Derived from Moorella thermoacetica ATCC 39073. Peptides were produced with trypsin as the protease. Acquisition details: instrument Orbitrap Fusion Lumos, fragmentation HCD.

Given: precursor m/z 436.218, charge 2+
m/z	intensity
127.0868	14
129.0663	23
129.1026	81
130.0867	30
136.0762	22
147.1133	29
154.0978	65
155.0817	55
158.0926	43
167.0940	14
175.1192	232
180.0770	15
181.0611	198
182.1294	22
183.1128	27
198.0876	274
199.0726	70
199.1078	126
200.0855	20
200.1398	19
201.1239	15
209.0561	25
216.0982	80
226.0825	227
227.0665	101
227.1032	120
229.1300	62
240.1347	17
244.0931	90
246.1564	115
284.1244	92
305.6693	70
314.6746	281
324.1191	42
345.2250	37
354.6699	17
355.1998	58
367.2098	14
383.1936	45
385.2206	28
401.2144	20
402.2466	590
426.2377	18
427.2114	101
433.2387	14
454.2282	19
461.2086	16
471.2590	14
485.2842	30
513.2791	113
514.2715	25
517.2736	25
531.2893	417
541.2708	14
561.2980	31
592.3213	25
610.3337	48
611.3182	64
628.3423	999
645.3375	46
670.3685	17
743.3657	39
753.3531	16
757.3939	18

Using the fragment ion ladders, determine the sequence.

The neutral mass calculated from the precursor m/z 436.218 and charge 2+ is 870.421 Da.

In the y series, reading runs from the C-terminus and begins at water plus a proton (19.018):
y1 175.1192: +156.1014 = R
y2 246.1564: +71.0372 = A
y3 345.2250: +99.0686 = V
y4 402.2466: +57.0216 = G
y5 531.2893: +129.0427 = E
y6 628.3423: +97.0530 = P
y7 743.3657: +115.0234 = D
From the last y ion to the whole peptide (MH+): 128.06 = Q

Match = QDPEGVAR, mass (calc.) = 870.420 Da.

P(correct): 0.99
Assignments: 158.09: y1-NH3 | 175.12: y1 | 199.11: internal PE-CO | 216.10: a2 | 226.08: b2-H2O | 227.07: b2-NH3 | 227.10: internal PE | 229.13: y2-NH3 | 244.09: b2 | 246.16: y2 | 284.12: internal PEG | 305.67: y6-H2O²⁺ | 314.67: y6²⁺ | 324.12: b3-NH3 | 345.23: y3 | 383.19: internal PEGV | 385.22: y4-NH3 | 402.25: y4 | 427.21: p-H2O²⁺ | 454.23: internal PEGVA | 513.28: y5-H2O | 531.29: y5 | 610.33: y6-H2O | 611.32: y6-NH3 | 628.34: y6 | 743.37: y7